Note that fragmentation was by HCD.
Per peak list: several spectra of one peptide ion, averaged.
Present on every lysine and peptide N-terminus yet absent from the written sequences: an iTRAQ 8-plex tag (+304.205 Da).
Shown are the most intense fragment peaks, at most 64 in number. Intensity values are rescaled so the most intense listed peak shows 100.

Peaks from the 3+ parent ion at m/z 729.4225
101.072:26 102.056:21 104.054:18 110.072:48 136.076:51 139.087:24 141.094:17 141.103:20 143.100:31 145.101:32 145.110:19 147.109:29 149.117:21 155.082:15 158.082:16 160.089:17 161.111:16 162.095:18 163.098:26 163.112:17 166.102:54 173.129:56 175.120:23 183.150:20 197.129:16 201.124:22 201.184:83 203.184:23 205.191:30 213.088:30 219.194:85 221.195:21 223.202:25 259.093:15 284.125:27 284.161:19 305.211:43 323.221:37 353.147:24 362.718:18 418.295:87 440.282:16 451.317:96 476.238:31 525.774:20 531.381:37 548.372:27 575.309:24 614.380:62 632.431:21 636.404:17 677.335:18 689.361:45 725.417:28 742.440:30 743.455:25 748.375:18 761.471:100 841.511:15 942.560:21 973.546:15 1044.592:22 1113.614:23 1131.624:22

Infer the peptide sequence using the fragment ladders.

Precursor m/z 729.4225 at 3+ works out to 2185.246 Da neutral mass.

From the C-terminus, the y series, with water plus one proton (19.018) as its origin:
y1 451.317: +432.299 = K(+304.21)
y2 614.380: +163.063 = Y
y3 742.440: +128.060 = Q
y4 841.511: +99.071 = V
y5 942.560: +101.049 = T
From the last y ion up to MH+: 1243.69 = a gap, left open

b ladder (N-terminus first), start = proton (1.007):
b1 418.295: +417.288 = L/I with the terminal +304.21
b2 531.381: +113.086 = L/I
b3 632.431: +101.050 = T
b4 761.471: +129.040 = E
b6 973.546: +212.075 = maybe D + P; order not shown
b7 1044.592: +71.046 = A
b8 1131.624: +87.032 = S

From b 1131.624, y 942.560 and the neutral mass: 113.08 = L/I

What the steps support is LLTE[212.075]ASLTVQYK; they leave the rest open. Leu and Ile weigh the same, so both are written L.

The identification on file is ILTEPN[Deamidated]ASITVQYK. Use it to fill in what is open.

212.075: PN[Deamidated], 212.080 by calculation
Whole peptide: calculated 2185.246 Da, measured 2185.246.

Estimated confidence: very high, 99%
Fragment matches:
mz,ion
101.072,immonium Q
102.056,immonium E
136.076,immonium Y
284.125,int. PN[Deamidated]A
305.211,cleaved tag
418.295,b1
451.317,y1
531.381,b2
614.380,y2
632.431,b3
725.417,y3-NH3
742.440,y3
743.455,b4-H2O
761.471,b4
841.511,y4
942.560,y5
973.546,b6
1044.592,b7
1113.614,b8-H2O
1131.624,b8